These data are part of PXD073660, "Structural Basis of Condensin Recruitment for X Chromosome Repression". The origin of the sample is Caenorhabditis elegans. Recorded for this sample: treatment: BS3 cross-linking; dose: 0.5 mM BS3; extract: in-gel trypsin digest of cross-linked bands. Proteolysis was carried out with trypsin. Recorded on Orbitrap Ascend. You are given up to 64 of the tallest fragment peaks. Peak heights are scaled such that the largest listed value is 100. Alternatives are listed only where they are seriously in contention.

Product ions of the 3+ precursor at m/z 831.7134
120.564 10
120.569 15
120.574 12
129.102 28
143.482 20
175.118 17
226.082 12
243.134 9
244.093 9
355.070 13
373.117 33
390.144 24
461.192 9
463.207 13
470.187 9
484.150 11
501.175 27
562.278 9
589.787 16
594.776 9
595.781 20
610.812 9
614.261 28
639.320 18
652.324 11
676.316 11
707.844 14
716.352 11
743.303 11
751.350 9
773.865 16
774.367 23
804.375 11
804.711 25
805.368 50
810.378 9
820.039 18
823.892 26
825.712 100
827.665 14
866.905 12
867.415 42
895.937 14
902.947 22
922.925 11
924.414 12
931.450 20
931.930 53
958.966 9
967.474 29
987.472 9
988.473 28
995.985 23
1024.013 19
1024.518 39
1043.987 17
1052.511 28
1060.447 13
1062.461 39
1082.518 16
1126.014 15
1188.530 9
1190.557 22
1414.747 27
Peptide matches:
#1 QNM[Oxidation]QLEWDQLKEQENVC[Carbamidomethyl]QR selected as M+1: 0.40
#2 QNM[Oxidation]QLEWDQ[Deamidated]LKEQENVC[Carbamidomethyl]QR: 0.10
#3 Q[Deamidated]NM[Oxidation]QLEWDQLKEQENVC[Carbamidomethyl]QR: 0.10
#4 QNM[Oxidation]Q[Deamidated]LEWDQLKEQENVC[Carbamidomethyl]QR: 0.05
Fragment assignments, taking the likeliest candidate: 175.118 y1; 226.082 b2-NH3; 373.117 b3-NH3; 390.144 b3; 463.207 y3; 501.175 b4-NH3; 562.278 y4; 595.781 y9 2+; 614.261 b5-NH3; 652.324 y10 2+; 676.316 y5; 707.844 y11-NH3 2+; 716.352 y11 2+; 743.303 b6-NH3; 773.865 y12 2+; 774.367 y12 2+ isotope; 805.368 y6; 825.712 precursor-NH3 3+; 866.905 y13 2+; 1062.461 y8; 1190.557 y9